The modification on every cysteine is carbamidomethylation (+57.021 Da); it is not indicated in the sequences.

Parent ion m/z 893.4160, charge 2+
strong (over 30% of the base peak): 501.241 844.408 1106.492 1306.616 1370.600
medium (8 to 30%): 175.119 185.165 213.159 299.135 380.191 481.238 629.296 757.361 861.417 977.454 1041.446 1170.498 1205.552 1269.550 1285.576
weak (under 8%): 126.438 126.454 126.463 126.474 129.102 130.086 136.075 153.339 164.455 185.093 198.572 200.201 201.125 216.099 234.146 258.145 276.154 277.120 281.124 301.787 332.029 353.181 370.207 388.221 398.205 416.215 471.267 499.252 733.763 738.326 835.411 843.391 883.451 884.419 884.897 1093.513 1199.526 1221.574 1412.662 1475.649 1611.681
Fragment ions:
ion	m/z
y1	175.12
b3	216.10
b4-H2O	299.14
a5	388.22
b5-H2O	398.21
b5	416.22
b6-H2O	499.25
y4	501.24
y5	629.30
y6	757.36
precursor-H2O^2	884.42
precursor-NH3^2	884.90
y8-CH4SO	977.45
y8	1041.45
y9-CH4SO	1106.49
y9	1170.50
b12-CH4SO	1221.57
y10	1269.55
b12	1285.58
y11-CH4SO	1306.62
y11	1370.60
b15	1611.68
Hits:
  AGSTVTVEM(+15.99)HQQPNDR [confident]
Mods: oxidation on M9
Calculated mass: 1784.8112 Da
Mass error: +3.5 ppm
Matched intensity: 55%
Cleavages seen: 9 of 15
Protein match: lytic cellulose monooxygenase (C4-dehydrogenating) (SMACR_04518, A0A8S8ZR64)
Location: 116-131
Organism: Sordaria macrospora
Observed mass: 1784.817 Da
Residues whose order the peaks leave open: A1-S3, T4-V5, M9-H10, P13-D15

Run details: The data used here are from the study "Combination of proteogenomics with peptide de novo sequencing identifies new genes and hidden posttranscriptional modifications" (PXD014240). Species: Sordaria macrospora. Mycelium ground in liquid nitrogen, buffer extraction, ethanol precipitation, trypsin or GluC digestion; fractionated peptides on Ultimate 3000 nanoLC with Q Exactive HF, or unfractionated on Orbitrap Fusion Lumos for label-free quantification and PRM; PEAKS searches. Peptides were generated by digestion with trypsin.